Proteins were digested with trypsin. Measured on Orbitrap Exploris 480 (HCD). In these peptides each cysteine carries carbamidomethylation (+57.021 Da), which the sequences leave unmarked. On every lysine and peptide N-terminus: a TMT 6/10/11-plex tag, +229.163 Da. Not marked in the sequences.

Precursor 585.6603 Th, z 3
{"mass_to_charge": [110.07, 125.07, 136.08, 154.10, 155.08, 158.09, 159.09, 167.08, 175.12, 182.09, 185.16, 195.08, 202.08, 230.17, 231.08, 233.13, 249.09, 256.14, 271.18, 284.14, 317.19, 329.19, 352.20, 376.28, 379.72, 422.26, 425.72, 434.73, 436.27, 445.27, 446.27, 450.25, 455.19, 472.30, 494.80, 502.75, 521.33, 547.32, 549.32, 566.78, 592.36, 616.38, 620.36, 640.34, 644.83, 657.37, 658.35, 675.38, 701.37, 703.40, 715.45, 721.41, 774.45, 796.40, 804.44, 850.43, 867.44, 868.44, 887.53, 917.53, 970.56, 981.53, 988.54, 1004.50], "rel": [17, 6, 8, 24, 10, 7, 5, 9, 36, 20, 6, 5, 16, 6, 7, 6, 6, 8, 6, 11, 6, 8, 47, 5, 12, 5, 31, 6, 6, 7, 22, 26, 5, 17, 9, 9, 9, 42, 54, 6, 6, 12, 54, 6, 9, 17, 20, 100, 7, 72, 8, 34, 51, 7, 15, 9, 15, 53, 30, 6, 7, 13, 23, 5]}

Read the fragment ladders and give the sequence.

Neutral precursor mass: 1753.959 Da, from m/z 585.6603 at charge 3+.

y-ion ladder, read starting at the C-terminus, from H2O plus a proton (19.018):
y1 175.12: +156.10 = R
y ion 446.27: +271.15 = a gap that this step does not resolve
y ion 547.32: +101.05 = T
y ion 675.38: +128.06 = Q
y ion 774.45: +99.07 = V
y ion 887.53: +113.08 = L/I
Last y -> MH+ (whole peptide): 867.44 = a gap that this step does not resolve

The b-ion series, read from the N-terminus, with a start of 1.007 (one proton):
b2 450.25: +449.24 = a gap consistent with G + Y, after taking off the terminal +229.16
b3 549.32: +99.07 = V
b4 620.36: +71.04 = A
b5 721.41: +101.05 = T
b6 868.44: +147.03 = M(+15.99)
b7 981.53: +113.09 = L/I

So far the sequence reads [449.24 Da]VATM[Oxidation]LVQT[271.15 Da]R, with masses in place of the unread parts. Any L could be I.

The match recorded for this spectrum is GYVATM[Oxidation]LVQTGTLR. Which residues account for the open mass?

Gap 449.24 -> [TMT6plex]-GY (449.248)
Gap 271.15 -> GTL (271.153)
Its calculated mass is 1753.960 Da, and the precursor gives 1753.959.

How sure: 99%
Peak assignments:
175.12	y(1)
446.27	y(4)
547.32	y(5)
675.38	y(6)
774.45	y(7)
887.53	y(8)
450.25	b(2)
549.32	b(3)
620.36	b(4)
721.41	b(5)
868.44	b(6)
981.53	b(7)
158.09	y(1)-NH3
271.18	y(2)-NH3
657.37	y(6)-H2O
658.35	y(6)-NH3
329.19	y(6)-H2O++
970.56	y(9)-CH4SO
703.40	b(5)-H2O
804.44	b(6)-CH4SO
850.43	b(6)-H2O
917.53	b(7)-CH4SO
422.26	a(2)
521.33	a(3)
592.36	a(4)
231.08	int. TM[Oxidation]-H2O
249.09	int. TM[Oxidation]
136.08	Imm-Y
230.17	cleaved tag